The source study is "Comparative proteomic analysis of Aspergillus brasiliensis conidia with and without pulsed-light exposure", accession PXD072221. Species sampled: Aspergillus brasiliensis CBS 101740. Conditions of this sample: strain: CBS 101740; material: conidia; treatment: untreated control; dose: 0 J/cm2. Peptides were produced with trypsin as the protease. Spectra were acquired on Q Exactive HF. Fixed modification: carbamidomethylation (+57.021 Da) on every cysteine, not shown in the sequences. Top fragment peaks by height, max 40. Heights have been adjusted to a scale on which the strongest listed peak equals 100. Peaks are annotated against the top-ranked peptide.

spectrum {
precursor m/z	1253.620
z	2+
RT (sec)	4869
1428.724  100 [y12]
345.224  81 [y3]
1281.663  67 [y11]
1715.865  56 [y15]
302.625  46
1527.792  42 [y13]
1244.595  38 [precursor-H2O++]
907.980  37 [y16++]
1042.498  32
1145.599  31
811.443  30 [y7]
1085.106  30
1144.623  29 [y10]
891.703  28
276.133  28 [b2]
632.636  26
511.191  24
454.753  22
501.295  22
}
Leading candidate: FQEATDVTSVFHSFVHLTDGLR
P(correct): 90%
Alternatives: none close
Formula: C113H168N30O35 | Calculated mass: 2505.2288 Da | Stretches of unproven order: F1-Q2, E3-D6, T8-S9, S13-V15, H16-D19, G20-R22